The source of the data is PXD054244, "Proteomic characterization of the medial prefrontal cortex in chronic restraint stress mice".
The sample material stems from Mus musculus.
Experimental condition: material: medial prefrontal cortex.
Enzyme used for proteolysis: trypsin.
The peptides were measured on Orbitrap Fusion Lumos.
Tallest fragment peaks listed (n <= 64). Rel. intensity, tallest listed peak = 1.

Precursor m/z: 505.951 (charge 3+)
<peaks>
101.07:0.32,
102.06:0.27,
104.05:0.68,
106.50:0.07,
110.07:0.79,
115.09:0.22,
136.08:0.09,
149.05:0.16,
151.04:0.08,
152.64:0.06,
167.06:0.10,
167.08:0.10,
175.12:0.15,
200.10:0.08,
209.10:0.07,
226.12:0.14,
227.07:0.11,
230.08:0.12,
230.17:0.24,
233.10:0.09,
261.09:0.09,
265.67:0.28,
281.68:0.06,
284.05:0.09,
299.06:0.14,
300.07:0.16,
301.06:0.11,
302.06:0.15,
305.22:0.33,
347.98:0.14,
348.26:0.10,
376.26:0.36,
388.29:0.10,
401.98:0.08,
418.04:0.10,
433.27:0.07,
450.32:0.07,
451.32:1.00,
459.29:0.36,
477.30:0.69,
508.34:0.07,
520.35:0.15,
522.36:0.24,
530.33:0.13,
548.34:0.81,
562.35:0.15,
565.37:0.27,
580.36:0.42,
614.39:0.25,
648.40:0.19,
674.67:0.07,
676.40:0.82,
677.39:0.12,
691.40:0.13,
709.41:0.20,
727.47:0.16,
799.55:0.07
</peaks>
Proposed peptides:
  (tmtpro)-ATAQMEEK(tmtpro) (0.99)
Chemical formula: C52[13C]14H112N12[15N]4O21S
Calculated mass: 1514.8260 Da
Matched intensity: 59%
Bond coverage: 7 of 7
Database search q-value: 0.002
Protein match: Microtubule-associated serine/threonine-protein kinase 1 (Mast1, Q9R1L5)
Species: Mus musculus
Residues the ladder does not order: none
Peaks accounted for: 101.07 = Q immonium, 102.06 = E immonium, 104.05 = M immonium, 200.10 = internal-AQ, 233.10 = internal-ME-CO, 261.09 = internal-ME, 281.68 = y2-H2O^2, 305.22 = intact tag, 348.26 = a1, 376.26 = b1, 451.32 = y1, 459.29 = b2-H2O, 477.30 = b2, 520.35 = a3, 530.33 = b3-H2O, 548.34 = b3, 562.35 = y2-H2O, 580.36 = y2, 648.40 = a4, 676.40 = b4, 691.40 = y3-H2O, 709.41 = y3